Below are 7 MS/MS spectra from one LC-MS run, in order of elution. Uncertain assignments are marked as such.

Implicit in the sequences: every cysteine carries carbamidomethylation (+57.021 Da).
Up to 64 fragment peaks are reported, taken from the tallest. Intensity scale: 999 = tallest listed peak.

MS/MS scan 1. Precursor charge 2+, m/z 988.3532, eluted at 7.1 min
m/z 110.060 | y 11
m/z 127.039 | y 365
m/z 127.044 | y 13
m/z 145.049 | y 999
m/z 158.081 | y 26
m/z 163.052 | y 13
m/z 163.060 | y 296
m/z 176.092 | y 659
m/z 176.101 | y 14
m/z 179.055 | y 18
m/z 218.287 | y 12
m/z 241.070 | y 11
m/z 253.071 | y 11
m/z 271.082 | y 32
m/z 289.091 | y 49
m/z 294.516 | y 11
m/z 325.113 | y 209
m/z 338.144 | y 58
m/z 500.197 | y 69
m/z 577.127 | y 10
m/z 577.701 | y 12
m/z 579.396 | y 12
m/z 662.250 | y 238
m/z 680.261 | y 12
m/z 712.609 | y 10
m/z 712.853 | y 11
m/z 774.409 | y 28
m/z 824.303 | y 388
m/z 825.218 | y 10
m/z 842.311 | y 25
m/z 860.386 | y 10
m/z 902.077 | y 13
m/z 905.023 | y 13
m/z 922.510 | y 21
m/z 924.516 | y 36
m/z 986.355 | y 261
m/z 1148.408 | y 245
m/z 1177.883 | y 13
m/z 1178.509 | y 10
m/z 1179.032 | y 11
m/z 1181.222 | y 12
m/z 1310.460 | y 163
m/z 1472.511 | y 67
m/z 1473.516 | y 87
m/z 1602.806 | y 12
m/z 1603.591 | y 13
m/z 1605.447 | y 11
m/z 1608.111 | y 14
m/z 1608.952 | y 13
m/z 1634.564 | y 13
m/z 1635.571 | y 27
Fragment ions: no assignments
Ranked matches: no peptide assigned

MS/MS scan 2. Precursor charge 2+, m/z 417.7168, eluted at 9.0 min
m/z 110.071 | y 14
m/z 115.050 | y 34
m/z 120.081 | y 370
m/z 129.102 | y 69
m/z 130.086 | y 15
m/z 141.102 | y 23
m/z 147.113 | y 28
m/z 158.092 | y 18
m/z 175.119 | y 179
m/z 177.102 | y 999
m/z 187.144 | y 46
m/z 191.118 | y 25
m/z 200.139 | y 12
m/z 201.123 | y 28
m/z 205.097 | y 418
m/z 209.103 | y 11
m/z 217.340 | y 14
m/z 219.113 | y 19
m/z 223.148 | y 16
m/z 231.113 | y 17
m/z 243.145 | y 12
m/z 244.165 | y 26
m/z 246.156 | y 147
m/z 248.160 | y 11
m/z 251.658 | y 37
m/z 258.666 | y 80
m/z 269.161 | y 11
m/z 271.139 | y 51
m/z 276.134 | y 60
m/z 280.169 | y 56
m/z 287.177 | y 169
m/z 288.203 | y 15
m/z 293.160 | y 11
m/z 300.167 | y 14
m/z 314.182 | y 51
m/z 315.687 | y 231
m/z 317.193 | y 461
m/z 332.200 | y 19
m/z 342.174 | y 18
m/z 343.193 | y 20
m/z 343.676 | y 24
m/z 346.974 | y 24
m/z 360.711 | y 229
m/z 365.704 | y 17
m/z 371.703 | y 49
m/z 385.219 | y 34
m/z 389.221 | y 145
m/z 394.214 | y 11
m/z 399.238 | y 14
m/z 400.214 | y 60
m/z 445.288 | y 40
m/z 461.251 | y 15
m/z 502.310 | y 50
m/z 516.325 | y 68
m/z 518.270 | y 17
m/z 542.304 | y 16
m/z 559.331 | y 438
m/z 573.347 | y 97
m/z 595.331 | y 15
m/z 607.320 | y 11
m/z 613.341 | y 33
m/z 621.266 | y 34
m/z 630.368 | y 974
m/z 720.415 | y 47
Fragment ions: no assignments
Ranked matches: unidentified

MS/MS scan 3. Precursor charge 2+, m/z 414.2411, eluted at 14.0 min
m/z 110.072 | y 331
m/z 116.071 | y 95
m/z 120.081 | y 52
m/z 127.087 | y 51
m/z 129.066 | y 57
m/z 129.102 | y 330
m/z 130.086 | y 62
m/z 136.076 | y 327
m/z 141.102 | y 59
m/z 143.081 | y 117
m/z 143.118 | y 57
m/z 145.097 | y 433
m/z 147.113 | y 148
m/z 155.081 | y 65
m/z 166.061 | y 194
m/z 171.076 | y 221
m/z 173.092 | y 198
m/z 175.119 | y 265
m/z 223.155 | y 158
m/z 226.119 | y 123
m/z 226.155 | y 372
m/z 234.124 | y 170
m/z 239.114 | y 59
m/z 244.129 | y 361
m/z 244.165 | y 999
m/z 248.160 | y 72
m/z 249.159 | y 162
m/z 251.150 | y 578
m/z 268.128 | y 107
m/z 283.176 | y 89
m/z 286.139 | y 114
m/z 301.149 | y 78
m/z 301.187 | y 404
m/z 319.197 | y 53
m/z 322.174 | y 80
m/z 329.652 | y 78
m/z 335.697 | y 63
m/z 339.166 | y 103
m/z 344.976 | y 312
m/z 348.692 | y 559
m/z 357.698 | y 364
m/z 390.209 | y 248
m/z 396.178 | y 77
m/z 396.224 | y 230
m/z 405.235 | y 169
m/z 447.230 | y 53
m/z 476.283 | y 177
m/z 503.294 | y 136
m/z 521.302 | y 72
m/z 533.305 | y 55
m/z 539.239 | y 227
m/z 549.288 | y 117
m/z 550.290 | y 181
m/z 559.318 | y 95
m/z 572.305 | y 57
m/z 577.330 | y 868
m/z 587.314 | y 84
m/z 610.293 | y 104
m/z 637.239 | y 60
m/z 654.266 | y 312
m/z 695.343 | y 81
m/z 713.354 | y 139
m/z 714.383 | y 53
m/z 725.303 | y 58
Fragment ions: 110.072 = imm(H) | 175.119 = y1 | 223.155 = a2 | 251.150 = b2 | 348.692 = y6-H2O(2+) | 357.698 = y6(2+) | 405.235 = precursor-H2O(2+) | 476.283 = y4 | 559.318 = y5-H2O | 577.330 = y5 | 714.383 = y6
Ranked matches:
- LHTSLTR [moderate]

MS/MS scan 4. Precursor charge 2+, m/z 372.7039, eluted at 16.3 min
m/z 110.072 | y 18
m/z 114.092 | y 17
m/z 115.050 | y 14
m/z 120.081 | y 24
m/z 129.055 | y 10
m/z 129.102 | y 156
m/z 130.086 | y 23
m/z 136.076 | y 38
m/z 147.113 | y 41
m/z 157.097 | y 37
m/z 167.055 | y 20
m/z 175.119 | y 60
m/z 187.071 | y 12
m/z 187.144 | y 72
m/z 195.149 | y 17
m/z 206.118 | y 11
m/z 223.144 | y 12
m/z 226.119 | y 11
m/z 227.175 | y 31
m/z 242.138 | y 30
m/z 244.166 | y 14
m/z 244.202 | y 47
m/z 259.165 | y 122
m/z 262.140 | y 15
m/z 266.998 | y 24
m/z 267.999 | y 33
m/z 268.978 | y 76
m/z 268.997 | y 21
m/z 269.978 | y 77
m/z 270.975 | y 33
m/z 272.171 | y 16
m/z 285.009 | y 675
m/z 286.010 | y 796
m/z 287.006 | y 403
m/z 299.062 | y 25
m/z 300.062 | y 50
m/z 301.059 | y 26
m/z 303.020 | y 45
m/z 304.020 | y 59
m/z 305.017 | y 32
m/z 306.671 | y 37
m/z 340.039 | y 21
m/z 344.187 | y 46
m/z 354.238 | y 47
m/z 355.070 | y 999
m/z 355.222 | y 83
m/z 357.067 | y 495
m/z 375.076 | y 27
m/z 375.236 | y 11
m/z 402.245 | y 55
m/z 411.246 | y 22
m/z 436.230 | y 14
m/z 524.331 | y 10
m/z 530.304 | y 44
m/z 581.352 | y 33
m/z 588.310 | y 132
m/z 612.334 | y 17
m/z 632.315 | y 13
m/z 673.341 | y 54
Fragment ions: 129.102 = a2 | 157.097 = b2 | 175.119 = y1 | 402.245 = y4 | 588.310 = y6
Ranked matches:
- GVGEGGLR [weak]

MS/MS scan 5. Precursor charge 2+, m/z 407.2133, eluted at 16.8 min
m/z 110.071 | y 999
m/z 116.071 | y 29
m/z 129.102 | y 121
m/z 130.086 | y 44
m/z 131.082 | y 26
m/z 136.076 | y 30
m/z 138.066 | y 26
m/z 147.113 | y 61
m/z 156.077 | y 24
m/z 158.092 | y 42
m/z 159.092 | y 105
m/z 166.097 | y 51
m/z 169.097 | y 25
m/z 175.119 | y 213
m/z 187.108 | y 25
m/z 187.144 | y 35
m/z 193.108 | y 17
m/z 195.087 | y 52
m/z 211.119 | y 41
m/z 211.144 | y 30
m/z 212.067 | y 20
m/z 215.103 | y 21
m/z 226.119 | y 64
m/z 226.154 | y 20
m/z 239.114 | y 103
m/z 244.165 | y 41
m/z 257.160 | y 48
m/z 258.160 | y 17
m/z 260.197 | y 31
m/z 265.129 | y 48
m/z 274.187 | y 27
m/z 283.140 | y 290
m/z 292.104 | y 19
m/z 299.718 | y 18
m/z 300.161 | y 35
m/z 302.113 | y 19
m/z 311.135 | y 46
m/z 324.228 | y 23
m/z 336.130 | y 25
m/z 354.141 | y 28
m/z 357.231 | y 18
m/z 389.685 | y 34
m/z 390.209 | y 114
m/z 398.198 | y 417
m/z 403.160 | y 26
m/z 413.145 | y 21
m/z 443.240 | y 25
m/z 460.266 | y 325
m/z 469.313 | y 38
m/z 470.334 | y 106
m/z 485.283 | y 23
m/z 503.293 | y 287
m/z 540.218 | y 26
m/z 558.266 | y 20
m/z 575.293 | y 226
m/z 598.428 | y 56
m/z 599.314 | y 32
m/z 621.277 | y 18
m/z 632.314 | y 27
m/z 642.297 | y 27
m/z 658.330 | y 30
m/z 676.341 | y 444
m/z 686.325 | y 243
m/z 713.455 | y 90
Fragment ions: no assignments
Ranked matches: no peptide assigned

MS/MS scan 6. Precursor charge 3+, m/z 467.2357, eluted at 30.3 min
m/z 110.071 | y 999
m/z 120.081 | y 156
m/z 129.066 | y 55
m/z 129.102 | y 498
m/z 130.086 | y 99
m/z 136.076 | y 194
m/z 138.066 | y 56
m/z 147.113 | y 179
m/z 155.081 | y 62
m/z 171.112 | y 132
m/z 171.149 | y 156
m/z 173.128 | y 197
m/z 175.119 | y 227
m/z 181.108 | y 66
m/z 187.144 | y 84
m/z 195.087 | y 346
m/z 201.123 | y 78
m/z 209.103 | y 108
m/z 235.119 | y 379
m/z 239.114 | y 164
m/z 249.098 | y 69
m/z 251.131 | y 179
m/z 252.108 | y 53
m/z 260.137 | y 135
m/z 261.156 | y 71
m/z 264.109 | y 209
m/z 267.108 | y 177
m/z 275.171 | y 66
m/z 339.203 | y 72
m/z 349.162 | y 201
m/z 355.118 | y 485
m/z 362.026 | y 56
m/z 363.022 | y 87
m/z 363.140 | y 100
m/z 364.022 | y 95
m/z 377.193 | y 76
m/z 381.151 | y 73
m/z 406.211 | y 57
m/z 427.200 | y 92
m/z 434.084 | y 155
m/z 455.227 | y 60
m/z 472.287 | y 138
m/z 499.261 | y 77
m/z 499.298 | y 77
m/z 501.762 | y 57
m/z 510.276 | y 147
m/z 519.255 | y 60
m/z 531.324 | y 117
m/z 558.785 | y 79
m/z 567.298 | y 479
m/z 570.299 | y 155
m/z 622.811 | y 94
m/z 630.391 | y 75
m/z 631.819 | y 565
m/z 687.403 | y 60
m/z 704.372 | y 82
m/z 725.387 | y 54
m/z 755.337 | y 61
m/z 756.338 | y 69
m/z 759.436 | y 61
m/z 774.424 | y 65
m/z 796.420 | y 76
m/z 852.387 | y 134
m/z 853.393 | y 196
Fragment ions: 110.071 = imm(H) | 136.076 = imm(Y) | 175.119 = y1 | 239.114 = a2 | 249.098 = b2-H2O | 267.108 = b2 | 363.140 = b3-H2O | 381.151 = b3 | 472.287 = y4 | 501.762 = y8-NH3(2+) | 510.276 = y8(2+) | 558.785 = y9-NH3(2+) | 567.298 = y9(2+) | 622.811 = y10-H2O(2+) | 631.819 = y10(2+) | 774.424 = y6-NH3
Ranked matches:
- HENPMYRPSLR [strong]
Matched intensity: 37%
Organism: Phaffia rhodozyma
Order taken from the database: P4-R7, P8-L10

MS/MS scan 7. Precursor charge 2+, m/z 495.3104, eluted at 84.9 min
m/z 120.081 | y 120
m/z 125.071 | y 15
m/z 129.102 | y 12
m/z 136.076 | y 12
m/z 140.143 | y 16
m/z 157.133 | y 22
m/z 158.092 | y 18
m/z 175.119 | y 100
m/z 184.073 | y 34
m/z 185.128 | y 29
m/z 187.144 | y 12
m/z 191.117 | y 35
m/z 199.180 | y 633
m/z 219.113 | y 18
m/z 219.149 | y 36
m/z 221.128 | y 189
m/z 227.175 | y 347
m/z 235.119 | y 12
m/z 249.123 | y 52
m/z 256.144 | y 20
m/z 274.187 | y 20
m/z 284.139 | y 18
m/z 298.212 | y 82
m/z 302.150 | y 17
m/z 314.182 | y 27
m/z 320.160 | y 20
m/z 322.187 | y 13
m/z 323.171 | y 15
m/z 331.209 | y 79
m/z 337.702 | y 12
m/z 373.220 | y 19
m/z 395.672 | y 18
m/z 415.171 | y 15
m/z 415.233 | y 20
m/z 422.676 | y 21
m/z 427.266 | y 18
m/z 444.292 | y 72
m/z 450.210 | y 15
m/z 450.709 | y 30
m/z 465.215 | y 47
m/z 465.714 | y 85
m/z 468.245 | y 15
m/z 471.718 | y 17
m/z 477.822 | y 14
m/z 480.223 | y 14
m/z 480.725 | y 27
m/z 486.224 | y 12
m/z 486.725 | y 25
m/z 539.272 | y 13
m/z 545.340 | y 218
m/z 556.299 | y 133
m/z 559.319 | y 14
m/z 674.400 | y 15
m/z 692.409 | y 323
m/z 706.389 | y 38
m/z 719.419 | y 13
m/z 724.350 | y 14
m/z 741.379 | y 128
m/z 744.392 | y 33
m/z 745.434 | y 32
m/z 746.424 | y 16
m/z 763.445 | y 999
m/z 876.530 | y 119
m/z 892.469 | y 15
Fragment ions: no assignments
Ranked matches: no peptide assigned

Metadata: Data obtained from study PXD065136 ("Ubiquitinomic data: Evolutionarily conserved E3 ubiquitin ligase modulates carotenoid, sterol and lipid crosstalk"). The biological source of the sample is Phaffia rhodozyma. Experimental condition: strain: CBS 6938; material: cells; time: 12 h culture; extract: K-ε-GG ubiquitin remnant peptide enrichment. The peptides come from proteins digested with trypsin. The instrument was Q Exactive HF-X, and the fragmentation method was HCD.